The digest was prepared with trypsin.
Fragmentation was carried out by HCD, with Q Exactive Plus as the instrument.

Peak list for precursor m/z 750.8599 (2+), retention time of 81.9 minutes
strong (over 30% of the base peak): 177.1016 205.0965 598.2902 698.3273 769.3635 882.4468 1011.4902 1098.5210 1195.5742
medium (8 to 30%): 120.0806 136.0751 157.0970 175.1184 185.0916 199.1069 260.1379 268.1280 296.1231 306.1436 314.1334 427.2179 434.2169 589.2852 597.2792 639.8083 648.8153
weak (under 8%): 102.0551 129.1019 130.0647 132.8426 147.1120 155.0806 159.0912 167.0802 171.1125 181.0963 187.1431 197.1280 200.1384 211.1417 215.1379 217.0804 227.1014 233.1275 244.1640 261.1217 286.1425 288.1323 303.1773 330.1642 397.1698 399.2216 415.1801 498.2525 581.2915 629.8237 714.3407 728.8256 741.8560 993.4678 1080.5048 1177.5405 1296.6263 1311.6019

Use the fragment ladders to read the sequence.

The neutral mass calculated from the precursor m/z 750.8599 and charge 2+ is 1499.705 Da.

y series read C-terminus first; origin at water plus a proton (19.018):
y1 175.1184: +156.1006 = R
y2 303.1773: +128.0589 = Q
y3 434.2169: +131.0396 = M
y4 597.2792: +163.0623 = Y
y5 698.3273: +101.0481 = T
y6 769.3635: +71.0362 = A
y7 882.4468: +113.0833 = L/I
y8 1011.4902: +129.0434 = E
y9 1098.5210: +87.0308 = S
y10 1195.5742: +97.0532 = P
y11 1296.6263: +101.0521 = T
From the last y ion to the whole peptide (MH+): 204.09 = tentatively F + G, order unknown

b series, N-terminal residue first, counted from a proton (1.007):
b2 205.0965: +204.0892 = tentatively F + G, order unknown
b3 306.1436: +101.0471 = T

From these steps alone: <204.0892>TPSELATYMQR. L is written for L/I.

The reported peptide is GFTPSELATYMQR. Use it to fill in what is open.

204.0892 = GF (calculated 204.090)
Its calculated mass is 1499.708 Da, and the precursor gives 1499.705.

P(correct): 99%
Identified fragments:
- 1195.5742: y10
- 769.3635: y6
- 598.2902: y10^2
- 205.0965: b2
- 698.3273: y5
- 882.4468: y7
- 1098.5210: y9
- 177.1016: a2
- 1011.4902: y8
- 314.1334: internal PSE
- 639.8083: y11-H2O^2
- 306.1436: b3
- 120.0806: immonium F
- 597.2792: y4
- 296.1231: internal PSE-H2O
- 185.0916: internal PS
- 175.1184: y1
- 648.8153: y11^2
- 434.2169: y3
- 427.2179: internal PSEL
- 589.2852: y10-H2O^2
- 136.0751: immonium Y
- 157.0970: internal PS-CO
- 199.1069: internal TP
- 741.8560: precursor-H2O^2
- 171.1125: internal TP-CO
- 303.1773: y2
- 217.0804: internal SE
- 498.2525: internal PSELA
- 1296.6263: y11
- 167.0802: internal PS-H2O
- 102.0551: immonium E
- 181.0963: internal TP-H2O
- 415.1801: internal TPSE
- 1080.5048: y9-H2O
- 288.1323: b3-H2O
- 714.3407: b7-H2O
- 330.1642: internal SEL